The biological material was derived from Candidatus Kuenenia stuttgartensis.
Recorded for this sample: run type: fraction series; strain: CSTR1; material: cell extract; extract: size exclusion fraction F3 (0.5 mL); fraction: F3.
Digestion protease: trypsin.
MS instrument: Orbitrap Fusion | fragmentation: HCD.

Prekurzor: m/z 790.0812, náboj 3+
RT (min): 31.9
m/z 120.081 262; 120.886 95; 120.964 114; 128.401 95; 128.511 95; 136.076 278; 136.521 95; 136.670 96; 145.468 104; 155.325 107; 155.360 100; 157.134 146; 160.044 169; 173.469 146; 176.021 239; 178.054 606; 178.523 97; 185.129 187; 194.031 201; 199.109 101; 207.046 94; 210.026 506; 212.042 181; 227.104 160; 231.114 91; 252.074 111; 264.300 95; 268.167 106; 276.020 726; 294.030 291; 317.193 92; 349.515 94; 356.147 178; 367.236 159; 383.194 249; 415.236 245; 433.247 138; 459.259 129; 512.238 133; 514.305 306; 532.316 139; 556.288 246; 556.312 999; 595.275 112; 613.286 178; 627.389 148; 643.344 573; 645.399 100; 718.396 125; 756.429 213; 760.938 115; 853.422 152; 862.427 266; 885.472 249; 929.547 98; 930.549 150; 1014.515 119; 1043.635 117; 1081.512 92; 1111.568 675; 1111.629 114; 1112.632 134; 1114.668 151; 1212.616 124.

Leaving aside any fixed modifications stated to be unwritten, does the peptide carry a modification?
Nope.

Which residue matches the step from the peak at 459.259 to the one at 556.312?
The gap comes to 97.053. The residue that fits is proline (P), residue mass 97.053.

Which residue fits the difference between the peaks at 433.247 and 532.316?
Measured gap 99.069 versus residue mass 99.068: a match to valine (V).

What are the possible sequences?
ALFTVLPGIDETPEEISPPNTK
Match confidence: confident, 98%

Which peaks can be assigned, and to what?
[(120.081, "imm(F)"), (157.134, "a2"), (185.129, "b2"), (199.109, "internal-TP"), (227.104, "internal-PE"), (268.167, "internal-LPG"), (356.147, "internal-PEE"), (367.236, "internal-VLPG"), (383.194, "internal-PGID"), (415.236, "b4-H2O"), (433.247, "b4"), (459.259, "y4"), (512.238, "internal-PGIDE"), (514.305, "b5-H2O"), (532.316, "b5"), (556.288, "y10^2"), (556.312, "y5"), (613.286, "internal-PGIDET"), (627.389, "b6-H2O"), (643.344, "y6"), (645.399, "b6"), (756.429, "y7"), (853.422, "y16-H2O^2"), (862.427, "y16^2"), (885.472, "y8"), (1014.515, "y9"), (1111.568, "y10"), (1212.616, "y11")]